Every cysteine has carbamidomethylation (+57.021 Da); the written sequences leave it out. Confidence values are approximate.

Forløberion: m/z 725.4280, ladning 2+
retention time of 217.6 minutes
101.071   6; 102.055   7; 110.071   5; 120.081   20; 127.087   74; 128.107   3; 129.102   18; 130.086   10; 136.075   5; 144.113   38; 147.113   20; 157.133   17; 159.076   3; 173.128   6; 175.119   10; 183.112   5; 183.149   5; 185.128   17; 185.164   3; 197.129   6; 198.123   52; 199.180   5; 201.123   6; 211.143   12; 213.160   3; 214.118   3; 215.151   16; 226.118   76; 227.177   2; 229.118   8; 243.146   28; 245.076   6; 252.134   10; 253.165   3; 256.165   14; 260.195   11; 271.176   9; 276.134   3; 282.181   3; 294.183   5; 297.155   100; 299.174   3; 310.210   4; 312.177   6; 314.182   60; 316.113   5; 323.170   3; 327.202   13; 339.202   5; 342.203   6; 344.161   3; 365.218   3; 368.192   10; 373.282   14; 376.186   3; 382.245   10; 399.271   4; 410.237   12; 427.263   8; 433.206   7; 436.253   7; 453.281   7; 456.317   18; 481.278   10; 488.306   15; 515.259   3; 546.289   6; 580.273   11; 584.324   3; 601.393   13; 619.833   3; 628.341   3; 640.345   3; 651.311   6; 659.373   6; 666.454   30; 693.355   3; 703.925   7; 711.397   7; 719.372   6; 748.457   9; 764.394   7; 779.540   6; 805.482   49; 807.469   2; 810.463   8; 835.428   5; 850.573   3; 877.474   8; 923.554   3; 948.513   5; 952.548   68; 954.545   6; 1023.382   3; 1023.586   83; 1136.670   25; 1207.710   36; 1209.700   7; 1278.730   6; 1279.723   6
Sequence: [+43.0058]-KAALAFGFLDLLK
Chance of being right: 50%
Lower-ranked matches: K[+43.0058]AALAFGFLDLLK, probability 50%
Species: Homo sapiens
Interpreted peaks for the first candidate:
- 120.08: immonium F
- 129.10: y_1-H2O+
- 130.09: y_1-NH3+
- 144.11: a_1+
- 147.11: y_1+
- 157.13: AL-CO internal
- 185.13: AL internal
- 199.18: LL-CO internal
- 201.12: LD-CO internal
- 215.15: a_2+
- 226.12: b_2-NH3+
- 227.18: LL internal
- 229.12: LD internal
- 243.15: b_2+
- 256.17: AAL internal
- 260.20: y_2+
- 276.13: AFG internal
- 297.16: b_3-NH3+
- 314.18: b_3+
- 327.20: AALA internal
- 342.20: LDL internal
- 373.28: y_3+
- 376.19: FLD internal
- 399.27: a_4+
- 410.24: b_4-NH3+
- 427.26: b_4+
- 433.21: GFLD internal
- 481.28: b_5-NH3+
- 488.31: y_4+
- 601.39: y_5+
- 628.34: b_6-NH3+
- 748.46: y_6+
- 805.48: y_7+
- 952.55: y_8+
- 1023.59: y_9+
- 1136.67: y_10+
- 1207.71: y_11+
- 1278.73: y_12+
- 1279.72: y_12+ iso1

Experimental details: The sample under study is from Homo sapiens. Proteolytic enzyme: trypsin. Fragmented using HCD.